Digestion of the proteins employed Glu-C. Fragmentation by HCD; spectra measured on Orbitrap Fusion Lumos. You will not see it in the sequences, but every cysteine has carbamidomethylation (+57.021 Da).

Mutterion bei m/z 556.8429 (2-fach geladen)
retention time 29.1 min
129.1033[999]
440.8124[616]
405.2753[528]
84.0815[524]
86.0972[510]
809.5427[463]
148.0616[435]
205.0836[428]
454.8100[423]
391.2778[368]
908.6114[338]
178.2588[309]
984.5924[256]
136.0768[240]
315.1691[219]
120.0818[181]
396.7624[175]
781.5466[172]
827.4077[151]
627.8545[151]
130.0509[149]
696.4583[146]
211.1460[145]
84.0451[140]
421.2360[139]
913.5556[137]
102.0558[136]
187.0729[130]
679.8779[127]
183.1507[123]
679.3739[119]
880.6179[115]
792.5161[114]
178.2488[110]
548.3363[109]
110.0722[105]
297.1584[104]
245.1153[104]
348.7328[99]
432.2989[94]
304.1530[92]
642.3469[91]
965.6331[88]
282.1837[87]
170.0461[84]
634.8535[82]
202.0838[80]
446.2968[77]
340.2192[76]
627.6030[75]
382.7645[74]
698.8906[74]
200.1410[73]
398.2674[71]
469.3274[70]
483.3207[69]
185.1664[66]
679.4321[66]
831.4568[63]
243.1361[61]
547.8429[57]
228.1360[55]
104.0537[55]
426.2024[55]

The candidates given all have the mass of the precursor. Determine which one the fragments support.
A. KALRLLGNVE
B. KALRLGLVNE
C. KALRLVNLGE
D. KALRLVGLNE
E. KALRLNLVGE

KALRLNLVGE, candidate E. Ion matches (b and y): 7 for A, 7 for B, 11 for C, 7 for D and 15 for E.

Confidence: 99%
Peak annotations: {"b7++": 405.28, "immonium K-NH3": 84.08, "immonium L/I": 86.10, "b7": 809.54, "y1": 148.06, "y2": 205.08, "b8++": 454.81, "b8": 908.61, "y9": 984.59, "b7-NH3++": 396.76, "a7": 781.55, "y1-H2O": 130.05, "b6": 696.46, "immonium E-H2O": 84.05, "y8": 913.56, "immonium E": 102.06, "y2-H2O": 187.07, "a8": 880.62, "b7-NH3": 792.52, "precursor-NH3++": 548.34, "b6++": 348.73, "y3": 304.15, "b9": 965.63, "b8-NH3++": 446.30, "b6-NH3++": 340.22, "b2": 200.14, "b4": 469.33, "b9++": 483.32, "b6-NH3": 679.43, "precursor-H2O++": 547.84, "int LN": 228.14}